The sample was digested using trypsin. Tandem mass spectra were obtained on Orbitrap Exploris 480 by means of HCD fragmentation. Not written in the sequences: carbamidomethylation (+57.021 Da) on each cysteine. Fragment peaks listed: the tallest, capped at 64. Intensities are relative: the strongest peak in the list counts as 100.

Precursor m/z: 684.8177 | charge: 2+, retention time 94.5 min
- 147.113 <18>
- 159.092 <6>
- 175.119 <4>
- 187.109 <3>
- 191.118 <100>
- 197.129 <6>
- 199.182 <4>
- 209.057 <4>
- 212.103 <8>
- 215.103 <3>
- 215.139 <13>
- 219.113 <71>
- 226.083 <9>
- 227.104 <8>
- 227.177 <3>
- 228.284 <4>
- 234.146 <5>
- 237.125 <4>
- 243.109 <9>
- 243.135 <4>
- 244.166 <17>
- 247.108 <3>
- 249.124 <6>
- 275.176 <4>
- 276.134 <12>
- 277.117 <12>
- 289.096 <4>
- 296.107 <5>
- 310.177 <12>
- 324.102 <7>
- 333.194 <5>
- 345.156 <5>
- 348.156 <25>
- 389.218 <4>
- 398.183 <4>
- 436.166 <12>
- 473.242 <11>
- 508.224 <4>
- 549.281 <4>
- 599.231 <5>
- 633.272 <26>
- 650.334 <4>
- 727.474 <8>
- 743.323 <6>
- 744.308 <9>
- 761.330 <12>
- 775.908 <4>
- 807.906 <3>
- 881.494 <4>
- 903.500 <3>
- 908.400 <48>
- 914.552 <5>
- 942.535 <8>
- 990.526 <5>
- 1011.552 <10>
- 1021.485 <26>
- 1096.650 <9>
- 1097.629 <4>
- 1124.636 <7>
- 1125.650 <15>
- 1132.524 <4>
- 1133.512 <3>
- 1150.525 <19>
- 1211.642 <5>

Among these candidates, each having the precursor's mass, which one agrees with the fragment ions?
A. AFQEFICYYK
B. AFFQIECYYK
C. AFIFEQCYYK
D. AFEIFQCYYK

D, namely AFEIFQCYYK. The number of matched b and y ions is 6 for A, 6 for B, 7 for C and 10 for D.

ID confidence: 0.99
Fragment annotation:
y1	147.113
a2	191.118
EI-CO internal	215.139
b2	219.113
EI internal	243.135
FE-CO internal	249.124
FQ internal	276.134
FE internal	277.117
QC internal	289.096
CY-CO internal	296.107
y2	310.177
CY internal	324.102
b3	348.156
IFQ internal	389.218
FQC internal	436.166
y3	473.242
FQCY internal	599.231
y4	633.272
y5-NH3	744.308
y5	761.330
y6	908.400
y7	1021.485
y8-H2O	1132.524
y8	1150.525